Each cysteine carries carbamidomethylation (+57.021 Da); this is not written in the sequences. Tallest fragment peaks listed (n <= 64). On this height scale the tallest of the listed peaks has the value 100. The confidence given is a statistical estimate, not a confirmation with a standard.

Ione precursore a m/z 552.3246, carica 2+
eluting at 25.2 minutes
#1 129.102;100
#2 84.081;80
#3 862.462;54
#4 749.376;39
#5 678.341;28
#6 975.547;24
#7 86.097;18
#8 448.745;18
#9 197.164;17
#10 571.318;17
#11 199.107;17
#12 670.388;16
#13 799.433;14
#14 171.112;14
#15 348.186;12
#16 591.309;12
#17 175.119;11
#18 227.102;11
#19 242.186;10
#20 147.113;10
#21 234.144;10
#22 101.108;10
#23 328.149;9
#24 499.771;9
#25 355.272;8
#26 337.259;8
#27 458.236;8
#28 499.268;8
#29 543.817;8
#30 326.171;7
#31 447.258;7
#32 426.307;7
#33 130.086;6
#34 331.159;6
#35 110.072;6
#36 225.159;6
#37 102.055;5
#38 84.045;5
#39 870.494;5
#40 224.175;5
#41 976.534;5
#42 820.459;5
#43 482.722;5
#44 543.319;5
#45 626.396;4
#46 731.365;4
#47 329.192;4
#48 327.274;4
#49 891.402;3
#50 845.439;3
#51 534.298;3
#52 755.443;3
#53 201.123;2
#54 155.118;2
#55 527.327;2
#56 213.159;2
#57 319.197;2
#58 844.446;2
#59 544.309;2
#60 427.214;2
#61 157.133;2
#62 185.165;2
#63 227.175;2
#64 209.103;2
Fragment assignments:
y1	147.113
y2	234.144
y3	348.186
y4	447.258
y6	591.309
y7	678.341
y8	749.376
y9	862.462
y10	975.547
b2	242.186
b3	355.272
b4	426.307
b9	870.494
y1-18	129.102
y1-17	130.086
y3-17	331.159
y8-18	731.365
y9-18	844.446
y9-17	845.439
b2-18	224.175
b2-17	225.159
b3-18	337.259
a1	101.108
a3	327.274
p-18^2	543.319
p-17^2	543.817
internal LL	227.175
immonium K-17	84.081
immonium L/I	86.097
Peptide call: KLLASGSVNSK
ID confidence: firm, 99%
Modifications: none
Precursor error: +0.0 ppm
Backbone bonds with an ion: 9 of 10
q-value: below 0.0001
Protein: Zn-ribbon protein (RAM_05955, A0A9R0NS90)
Species: Amycolatopsis mediterranei
Residues the ladder does not order: G6-S7

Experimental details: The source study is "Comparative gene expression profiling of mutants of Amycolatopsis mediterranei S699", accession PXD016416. The sample analysed here came from Amycolatopsis mediterranei S699. Experimental condition: material: cells. Digestion of the proteins employed trypsin. MS instrument: Q Exactive.